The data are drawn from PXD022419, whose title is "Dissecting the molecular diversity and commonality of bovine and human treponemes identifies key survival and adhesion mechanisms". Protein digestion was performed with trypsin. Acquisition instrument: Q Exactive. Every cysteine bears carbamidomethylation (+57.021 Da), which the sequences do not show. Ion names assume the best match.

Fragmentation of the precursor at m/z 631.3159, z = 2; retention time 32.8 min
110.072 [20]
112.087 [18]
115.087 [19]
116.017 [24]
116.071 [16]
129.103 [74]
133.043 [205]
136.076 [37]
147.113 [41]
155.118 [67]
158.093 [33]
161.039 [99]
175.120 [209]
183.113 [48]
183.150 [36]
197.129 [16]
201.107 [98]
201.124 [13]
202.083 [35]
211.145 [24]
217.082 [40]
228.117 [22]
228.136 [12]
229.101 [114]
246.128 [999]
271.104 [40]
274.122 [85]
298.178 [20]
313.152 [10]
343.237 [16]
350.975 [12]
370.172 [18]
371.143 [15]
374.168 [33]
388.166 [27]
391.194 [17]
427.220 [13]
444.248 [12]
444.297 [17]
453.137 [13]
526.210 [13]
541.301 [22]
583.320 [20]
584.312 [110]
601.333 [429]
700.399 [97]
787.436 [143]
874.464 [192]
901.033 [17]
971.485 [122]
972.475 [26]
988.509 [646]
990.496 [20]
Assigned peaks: 175.120: y1; 391.194: y3; 601.333: y5; 700.399: y6; 787.436: y7; 874.464: y8; 988.509: y9; 274.122: b2; 388.166: b3; 158.093: y1-NH3; 374.168: y3-NH3; 583.320: y5-H2O; 584.312: y5-NH3; 971.485: y9-NH3; 371.143: b3-NH3; 133.043: a1; 246.128: a2; 183.113: internal LS-H2O; 183.150: internal PL-CO; 197.129: internal VP; 201.124: internal LS; 202.083: internal NS; 211.145: internal PL; 217.082: internal SE; 228.136: internal IN; 298.178: internal PLS; 427.220: internal PLSE; 112.087: imm. R-NH3
Assignment: CINSSVPLSER [0.99]
Precursor error: +3.2 ppm | Backbone bonds with an ion: 7 of 10 | Source protein: Threonine synthase (HMPREF9195_00823, A0AA87TGW9) | Location: 290-300 | Precursor neutral mass: 1260.617 Da | Residues whose order the peaks leave open: C1-I2, P7-L8, S9-E10